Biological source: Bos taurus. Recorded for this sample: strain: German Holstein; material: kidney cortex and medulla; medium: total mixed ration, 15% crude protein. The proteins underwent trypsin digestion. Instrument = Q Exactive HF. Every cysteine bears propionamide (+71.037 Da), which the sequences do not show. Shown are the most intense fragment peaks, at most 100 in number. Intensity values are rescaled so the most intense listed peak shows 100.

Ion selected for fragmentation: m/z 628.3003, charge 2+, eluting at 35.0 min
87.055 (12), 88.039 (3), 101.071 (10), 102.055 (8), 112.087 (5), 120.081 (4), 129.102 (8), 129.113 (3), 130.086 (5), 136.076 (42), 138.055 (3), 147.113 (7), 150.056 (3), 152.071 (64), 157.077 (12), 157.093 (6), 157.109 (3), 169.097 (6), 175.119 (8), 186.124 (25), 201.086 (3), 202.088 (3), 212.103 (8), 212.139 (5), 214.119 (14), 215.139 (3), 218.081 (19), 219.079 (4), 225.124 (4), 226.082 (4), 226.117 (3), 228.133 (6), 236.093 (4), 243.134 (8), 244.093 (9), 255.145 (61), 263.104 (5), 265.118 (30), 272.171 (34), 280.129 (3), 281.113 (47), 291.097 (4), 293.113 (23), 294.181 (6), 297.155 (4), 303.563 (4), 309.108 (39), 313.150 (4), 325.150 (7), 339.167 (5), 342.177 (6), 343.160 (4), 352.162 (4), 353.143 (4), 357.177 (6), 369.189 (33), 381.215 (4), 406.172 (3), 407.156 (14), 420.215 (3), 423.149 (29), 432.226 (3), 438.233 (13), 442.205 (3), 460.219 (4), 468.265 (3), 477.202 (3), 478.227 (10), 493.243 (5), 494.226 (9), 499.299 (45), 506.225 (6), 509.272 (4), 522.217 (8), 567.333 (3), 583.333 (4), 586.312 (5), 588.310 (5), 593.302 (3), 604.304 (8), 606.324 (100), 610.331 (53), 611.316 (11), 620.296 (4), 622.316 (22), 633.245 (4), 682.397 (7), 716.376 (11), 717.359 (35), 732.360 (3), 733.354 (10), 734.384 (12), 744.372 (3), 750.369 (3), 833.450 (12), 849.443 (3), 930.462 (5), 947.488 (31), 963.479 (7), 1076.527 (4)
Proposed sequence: unidentified